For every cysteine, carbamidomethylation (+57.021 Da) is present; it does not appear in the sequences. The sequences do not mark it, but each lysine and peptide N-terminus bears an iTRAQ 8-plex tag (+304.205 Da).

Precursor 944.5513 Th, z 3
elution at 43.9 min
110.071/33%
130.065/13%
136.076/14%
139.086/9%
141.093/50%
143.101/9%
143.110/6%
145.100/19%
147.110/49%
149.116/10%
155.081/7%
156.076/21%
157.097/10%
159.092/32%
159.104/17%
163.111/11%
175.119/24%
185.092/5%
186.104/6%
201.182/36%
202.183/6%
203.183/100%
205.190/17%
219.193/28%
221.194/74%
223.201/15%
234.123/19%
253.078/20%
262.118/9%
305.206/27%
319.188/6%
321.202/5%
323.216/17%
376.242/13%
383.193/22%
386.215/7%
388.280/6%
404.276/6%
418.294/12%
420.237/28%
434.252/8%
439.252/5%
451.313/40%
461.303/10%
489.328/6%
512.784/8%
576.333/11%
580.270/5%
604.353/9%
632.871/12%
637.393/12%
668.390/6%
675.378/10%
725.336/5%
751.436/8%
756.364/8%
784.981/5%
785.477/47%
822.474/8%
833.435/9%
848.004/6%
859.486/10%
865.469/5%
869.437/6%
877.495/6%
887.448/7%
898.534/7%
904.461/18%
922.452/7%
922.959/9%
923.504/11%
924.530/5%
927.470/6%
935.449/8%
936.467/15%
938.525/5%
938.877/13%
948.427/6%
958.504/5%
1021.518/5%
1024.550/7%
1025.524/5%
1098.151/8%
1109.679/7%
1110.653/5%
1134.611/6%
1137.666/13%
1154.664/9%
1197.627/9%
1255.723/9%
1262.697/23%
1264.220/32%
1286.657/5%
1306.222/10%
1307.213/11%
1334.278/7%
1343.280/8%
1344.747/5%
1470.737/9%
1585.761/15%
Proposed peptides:
1) RDSTLFIKPELTANWK	near certain, 99%
Mods: only the fixed ones; Chemical formula: C109[13C]21H211N32[15N]3O34; Theoretical neutral mass: 2830.6473 Da; Matched intensity: 20%; Backbone bonds with an ion: 12 of 15; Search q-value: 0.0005; Precursor neutral mass: 2830.632 Da
Matched peaks: imm(W) = 159.092, b5^2 = 439.252, y1 = 451.313, b1 = 461.303, b6^2 = 512.784, b2 = 576.333, y2 = 637.393, y3 = 751.436, b8^2 = 785.477, y4 = 822.474, y9^2 = 848.004, b5-H2O = 859.486, b5 = 877.495, b10^2 = 898.534, y5 = 923.504, prec-NH3^3 = 938.877, b6 = 1024.550, b14^2 = 1098.151, b7 = 1137.666, y8 = 1262.697

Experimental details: Sample origin: Penaeus vannamei. Experimental condition: material: hepatopancreas; treatment: white spot syndrome virus infection; time: 12 h post infection. Enzymatic digestion was performed using trypsin. The spectra were recorded on Q Exactive HF.